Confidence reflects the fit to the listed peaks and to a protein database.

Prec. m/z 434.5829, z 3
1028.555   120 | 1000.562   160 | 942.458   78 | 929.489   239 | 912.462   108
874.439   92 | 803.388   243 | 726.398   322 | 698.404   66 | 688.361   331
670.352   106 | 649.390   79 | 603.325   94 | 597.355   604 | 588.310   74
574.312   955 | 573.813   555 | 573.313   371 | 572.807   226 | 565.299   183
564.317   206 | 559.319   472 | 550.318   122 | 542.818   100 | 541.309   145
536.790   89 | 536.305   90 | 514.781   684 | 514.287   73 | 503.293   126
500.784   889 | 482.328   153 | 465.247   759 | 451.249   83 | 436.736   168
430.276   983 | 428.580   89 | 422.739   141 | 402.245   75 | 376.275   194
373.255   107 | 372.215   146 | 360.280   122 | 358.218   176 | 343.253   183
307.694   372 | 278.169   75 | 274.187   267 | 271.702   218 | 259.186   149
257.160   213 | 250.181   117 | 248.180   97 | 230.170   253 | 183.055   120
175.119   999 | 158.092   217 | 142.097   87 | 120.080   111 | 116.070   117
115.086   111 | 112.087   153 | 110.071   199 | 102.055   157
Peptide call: [TMT6plex]-LRDEEGVVR - secure
Chemical formula: C52[13C]4H97N16[15N]O18; Monoisotopic mass: 1300.7302 Da; Share of listed intensity explained: 59%; Protein match: D-arabinose 1-dehydrogenase [NAD(P)+]-like protein (CTHT_0046510, G0S9N3); Protein positions: 162-170; Species: Chaetomium thermophilum; Observed mass: 1300.727 Da; Order not fixed by the main ion series: none
Assigned peaks: y1 at 175.12 | y2 at 274.19 | y3 at 373.26 | y4 at 430.28 | y5 at 559.32 | y6 at 688.36 | y7 at 803.39 | b1 at 343.25 | b2++ at 250.18 | b3++ at 307.69 | b4++ at 372.22 | b5++ at 436.74 | b6 at 929.49 | b6++ at 465.25 | b7 at 1028.56 | b7++ at 514.78 | b8++ at 564.32 | y1-NH3 at 158.09 | y2-NH3 at 257.16 | y5-H2O at 541.31 | y6-H2O at 670.35 | y8-NH3 at 942.46 | b2-NH3 at 482.33 | b3-NH3 at 597.36 | b4-NH3 at 726.40 | b6-NH3 at 912.46 | a7 at 1000.56 | precursor-H2O+++ at 428.58 | immonium E at 102.06 | immonium R-NH3 at 112.09 | whole tag at 230.17

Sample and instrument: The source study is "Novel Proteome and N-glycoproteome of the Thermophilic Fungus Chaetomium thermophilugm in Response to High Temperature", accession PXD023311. The sample material stems from Thermochaetoides thermophila. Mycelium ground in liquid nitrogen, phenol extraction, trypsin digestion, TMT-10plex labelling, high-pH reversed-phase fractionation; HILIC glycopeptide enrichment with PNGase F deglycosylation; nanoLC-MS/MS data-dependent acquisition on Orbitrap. Enzyme: trypsin. Precursors were fragmented using HCD; instrument: Q Exactive Plus.